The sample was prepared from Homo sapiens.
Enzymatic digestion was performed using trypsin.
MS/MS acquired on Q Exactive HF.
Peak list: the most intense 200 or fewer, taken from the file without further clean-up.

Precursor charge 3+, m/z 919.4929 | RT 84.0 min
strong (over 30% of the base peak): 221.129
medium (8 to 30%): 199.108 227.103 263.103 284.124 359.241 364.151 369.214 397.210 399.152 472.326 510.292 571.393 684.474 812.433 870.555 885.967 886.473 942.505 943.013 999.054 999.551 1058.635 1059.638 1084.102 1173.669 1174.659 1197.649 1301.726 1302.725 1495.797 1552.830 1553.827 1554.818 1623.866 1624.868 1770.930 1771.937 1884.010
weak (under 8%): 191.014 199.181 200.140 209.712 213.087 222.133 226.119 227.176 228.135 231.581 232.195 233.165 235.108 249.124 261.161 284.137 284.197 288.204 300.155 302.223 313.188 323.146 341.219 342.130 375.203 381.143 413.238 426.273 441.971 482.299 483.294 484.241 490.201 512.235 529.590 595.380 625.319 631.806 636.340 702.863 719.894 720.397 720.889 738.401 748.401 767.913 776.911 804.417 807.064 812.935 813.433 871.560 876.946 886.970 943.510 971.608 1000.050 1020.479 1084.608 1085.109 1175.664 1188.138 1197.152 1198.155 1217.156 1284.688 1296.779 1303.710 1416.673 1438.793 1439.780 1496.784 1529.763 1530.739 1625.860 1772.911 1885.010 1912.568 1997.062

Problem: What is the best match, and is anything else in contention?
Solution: TFDPEGILLFAGGHQDSTWIVLALR
Est. probability: 99%
Could also be: -

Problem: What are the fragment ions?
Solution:
ion	m/z
y2	288.204
y3	359.241
y4	472.326
y5	571.393
y6	684.474
y7	870.555
y8	971.608
y9	1058.635
y10	1173.669
y11	1301.726
y12	1438.793
y12++	719.894
y13	1495.797
y13++	748.401
y14	1552.830
y14++	776.911
y15	1623.866
y15++	812.433
y16	1770.930
y16++	885.967
y17	1884.010
y17++	942.505
y18++	999.054
y20++	1084.102
y22++	1197.152
b2	249.124
b3	364.151
y11-NH3	1284.688
y14-H2O++	767.913
y22-H2O++	1188.138
a2	221.129
internal-PE-CO	199.108
internal-IL-CO	199.181
internal-DP	213.087
internal-PE	227.103
internal-IL	227.176
internal-LF-CO	233.165
internal-FD-CO	235.108
internal-LF	261.161
internal-FD	263.103
internal-PEG	284.124
internal-GIL	284.197
internal-EGI	300.155
internal-GHQ	323.146
internal-DPE	342.130
internal-PEGI	397.210
internal-DPEG	399.152
internal-EGIL	413.238
internal-PEGIL	510.292
a2 M+1	222.133
y12++ M+1	720.397
y15++ M+1	812.935
y15++ M+2	813.433
y7 M+1	871.560
y16++ M+1	886.473
y16++ M+2	886.970
y17++ M+1	943.013
y17++ M+2	943.510
y18++ M+1	999.551
y18++ M+2	1000.050
y9 M+1	1059.638
y20++ M+1	1084.608
y20++ M+2	1085.109
y22++ M+1	1197.649
y22++ M+2	1198.155
y11 M+1	1302.725
y14 M+1	1553.827
y14 M+2	1554.818
y15 M+1	1624.868
y15 M+2	1625.860
y16 M+1	1771.937
y17 M+1	1885.010

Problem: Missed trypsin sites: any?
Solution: None.

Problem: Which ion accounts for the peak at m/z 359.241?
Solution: The signal at m/z 359.241 is annotated y3: the last 3 residues (ALR), charge 1+.